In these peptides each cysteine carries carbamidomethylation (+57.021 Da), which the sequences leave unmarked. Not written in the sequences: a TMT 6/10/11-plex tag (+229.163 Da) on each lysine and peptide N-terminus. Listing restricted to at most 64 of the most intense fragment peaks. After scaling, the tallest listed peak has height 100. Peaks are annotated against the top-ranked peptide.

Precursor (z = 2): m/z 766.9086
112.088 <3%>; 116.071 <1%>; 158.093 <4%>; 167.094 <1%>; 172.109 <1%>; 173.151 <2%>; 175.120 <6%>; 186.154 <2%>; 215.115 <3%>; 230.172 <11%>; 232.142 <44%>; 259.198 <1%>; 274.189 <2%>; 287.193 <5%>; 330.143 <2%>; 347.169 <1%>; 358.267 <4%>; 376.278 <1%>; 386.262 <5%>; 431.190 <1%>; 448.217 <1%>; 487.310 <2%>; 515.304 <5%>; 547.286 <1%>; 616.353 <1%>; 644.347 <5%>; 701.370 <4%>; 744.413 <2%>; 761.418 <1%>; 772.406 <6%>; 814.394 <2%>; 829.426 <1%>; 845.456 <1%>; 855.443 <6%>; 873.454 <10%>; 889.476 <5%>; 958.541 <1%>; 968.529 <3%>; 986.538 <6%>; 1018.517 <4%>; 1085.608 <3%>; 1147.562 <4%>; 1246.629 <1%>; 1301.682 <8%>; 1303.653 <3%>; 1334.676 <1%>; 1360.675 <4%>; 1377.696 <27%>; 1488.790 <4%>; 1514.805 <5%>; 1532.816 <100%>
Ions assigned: {"y1+ +R": 175.120, "y2+ +G": 232.142, "y3+ +D": 347.169, "y4+ +T": 448.217, "y5+ +V": 547.286, "y7+ +TL": 761.418, "y9+ +GA": 889.476, "y10+ +E": 1018.517, "y11+ +E": 1147.562, "y12+ +V": 1246.629, "b1+ +G": 287.193, "b2+ +V": 386.262, "b3+ +E": 515.304, "b4+ +E": 644.347, "b5+ +G": 701.370, "b6+ +A": 772.406, "b7+ +T": 873.454, "b8+ +L": 986.538, "b9+ +V": 1085.608, "b11+ +TD": 1301.682, "y1-NH3+": 158.093, "y2-NH3+": 215.115, "y3-NH3+": 330.143, "y4-NH3+": 431.190, "b7-H2O+": 855.443, "b8-H2O+": 968.529, "a1+": 259.198, "a2+": 358.267, "a3+": 487.310, "a4+": 616.353, "a6+": 744.413, "a7+": 845.456, "a8+": 958.541, "prec+": 1532.816, "imm R-NH3": 112.088, "tag ion": 230.172}
Candidate: GVEEGATLVTDGR, almost certain, 99%
Modified residues: only the fixed ones
Molecular formula: C61[13C]4H110N17[15N]O24
Share of listed intensity explained: 82%
Bonds covered: 12 of 12
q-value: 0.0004
Source protein: methylmalonate-semialdehyde dehydrogenase (CoA acylating) (mmsA2, Q0K5K0)
Organism: Cupriavidus necator

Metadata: This sample is of Cupriavidus necator H16 origin. Conditions of this sample: strain: H16; material: cells. Protease: trypsin. Instrument used: Q Exactive. Multiply charged fragments may be listed at their singly charged m/z, since the data were charge-deconvoluted.